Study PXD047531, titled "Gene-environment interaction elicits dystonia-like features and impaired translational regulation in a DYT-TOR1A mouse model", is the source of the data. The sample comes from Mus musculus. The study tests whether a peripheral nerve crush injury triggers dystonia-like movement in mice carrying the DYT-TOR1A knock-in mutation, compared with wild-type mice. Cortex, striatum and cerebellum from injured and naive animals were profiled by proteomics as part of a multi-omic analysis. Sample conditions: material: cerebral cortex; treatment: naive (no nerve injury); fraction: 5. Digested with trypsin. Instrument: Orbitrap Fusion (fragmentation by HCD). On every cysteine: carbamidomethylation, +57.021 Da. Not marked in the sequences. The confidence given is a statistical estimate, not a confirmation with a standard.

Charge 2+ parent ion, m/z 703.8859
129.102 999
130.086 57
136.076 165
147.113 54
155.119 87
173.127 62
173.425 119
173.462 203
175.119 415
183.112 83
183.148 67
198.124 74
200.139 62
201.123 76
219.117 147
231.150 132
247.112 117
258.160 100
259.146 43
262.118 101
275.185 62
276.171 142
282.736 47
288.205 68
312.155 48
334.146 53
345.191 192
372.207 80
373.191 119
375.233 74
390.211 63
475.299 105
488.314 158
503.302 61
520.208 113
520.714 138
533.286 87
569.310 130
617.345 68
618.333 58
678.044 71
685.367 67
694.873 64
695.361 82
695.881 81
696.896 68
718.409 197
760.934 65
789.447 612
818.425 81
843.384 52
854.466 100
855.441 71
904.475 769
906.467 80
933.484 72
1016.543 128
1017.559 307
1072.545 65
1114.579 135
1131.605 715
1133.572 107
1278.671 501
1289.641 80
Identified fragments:
- 175.119: y1
- 288.205: y2
- 375.233: y3
- 488.314: y4
- 718.409: y6
- 789.447: y7
- 904.475: y8
- 1017.559: y9
- 1131.605: y10
- 1278.671: y11
- 276.171: b2
- 390.211: b3
- 503.302: b4
- 618.333: b5
- 345.191: b6++
- 1114.579: y10-NH3
- 258.160: b2-H2O
- 259.146: b2-NH3
- 372.207: b3-H2O
- 373.191: b3-NH3
- 694.873: precursor-H2O++
- 695.361: precursor-NH3++
- 173.127: int(LS-CO)
- 183.112: int(LS-H2O)
- 201.123: int(LS)
- 262.118: int(FN)
Rank 1: KFNLDATELSIR (0.99)
Chemical formula: C62H103N17O20; Share of listed intensity explained: 55%; Cleavages seen: 10 of 11; Protein match: Syntaxin-6 (Stx6, Q9JKK1); Position in protein: 77-88; Protein's organism: Mus musculus; Observed mass: 1405.757 Da; Residues the ladder does not order: T7-E8